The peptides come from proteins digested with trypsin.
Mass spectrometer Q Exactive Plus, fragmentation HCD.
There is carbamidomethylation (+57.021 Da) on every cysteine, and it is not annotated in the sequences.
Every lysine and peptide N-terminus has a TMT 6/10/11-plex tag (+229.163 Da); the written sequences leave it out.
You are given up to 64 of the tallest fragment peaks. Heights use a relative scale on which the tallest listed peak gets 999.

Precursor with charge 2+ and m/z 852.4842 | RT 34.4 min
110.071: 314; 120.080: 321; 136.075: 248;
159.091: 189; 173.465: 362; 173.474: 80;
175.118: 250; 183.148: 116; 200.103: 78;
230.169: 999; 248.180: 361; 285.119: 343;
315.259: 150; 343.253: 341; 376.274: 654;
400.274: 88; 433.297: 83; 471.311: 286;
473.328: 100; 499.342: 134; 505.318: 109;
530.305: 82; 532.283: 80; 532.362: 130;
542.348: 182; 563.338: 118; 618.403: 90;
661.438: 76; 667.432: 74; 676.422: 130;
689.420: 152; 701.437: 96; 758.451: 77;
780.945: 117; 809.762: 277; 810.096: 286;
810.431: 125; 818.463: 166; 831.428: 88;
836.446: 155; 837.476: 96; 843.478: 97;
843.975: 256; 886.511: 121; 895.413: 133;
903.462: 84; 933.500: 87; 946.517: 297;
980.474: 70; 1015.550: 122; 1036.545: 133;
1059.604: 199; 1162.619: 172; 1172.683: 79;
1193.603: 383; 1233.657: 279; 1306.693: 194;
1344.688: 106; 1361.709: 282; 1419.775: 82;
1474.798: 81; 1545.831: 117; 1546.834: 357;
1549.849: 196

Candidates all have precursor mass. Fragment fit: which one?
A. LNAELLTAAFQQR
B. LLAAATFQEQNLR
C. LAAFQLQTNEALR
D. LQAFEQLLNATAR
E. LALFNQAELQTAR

Pick D, LQAFEQLLNATAR.

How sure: secure, 99%
Fragment annotation: 175.118 y1; 532.283 y5; 758.451 y7; 886.511 y8; 1015.550 y9; 1162.619 y10; 1233.657 y11; 1361.709 y12; 343.253 b1; 471.311 b2; 542.348 b3; 689.420 b4; 818.463 b5; 946.517 b6; 1059.604 b7; 1172.683 b8; 1344.688 y12-NH3; 315.259 a1; 843.478 prec-H2O++; 843.975 prec-NH3++; 120.080 imm(F); 230.169 whole tag